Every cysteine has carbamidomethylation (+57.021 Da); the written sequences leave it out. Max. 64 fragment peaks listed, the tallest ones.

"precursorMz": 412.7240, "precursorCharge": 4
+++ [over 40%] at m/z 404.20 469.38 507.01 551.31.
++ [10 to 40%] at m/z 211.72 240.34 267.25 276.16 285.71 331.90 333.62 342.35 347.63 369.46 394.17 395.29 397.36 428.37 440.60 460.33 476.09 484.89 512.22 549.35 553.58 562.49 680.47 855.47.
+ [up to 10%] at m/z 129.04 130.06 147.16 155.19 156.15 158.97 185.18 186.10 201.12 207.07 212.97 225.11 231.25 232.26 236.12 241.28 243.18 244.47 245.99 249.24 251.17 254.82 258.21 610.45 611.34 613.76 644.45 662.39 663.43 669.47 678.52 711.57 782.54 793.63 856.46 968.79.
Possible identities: unknown
Measured neutral mass: 1646.867 Da

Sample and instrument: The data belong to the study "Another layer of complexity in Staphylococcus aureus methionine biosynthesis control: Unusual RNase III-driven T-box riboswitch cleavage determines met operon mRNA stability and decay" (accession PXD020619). organism=Staphylococcus aureus subsp. aureus str. Newman. Experimental condition: strain: Newman; material: cells; medium: chemically defined medium without methionine; treatment: methionine addition after methionine deprivation; dose: 10 mM methionine. The enzyme used for digestion was trypsin. Low-resolution MS/MS; allow 0.5 m/z on fragment masses.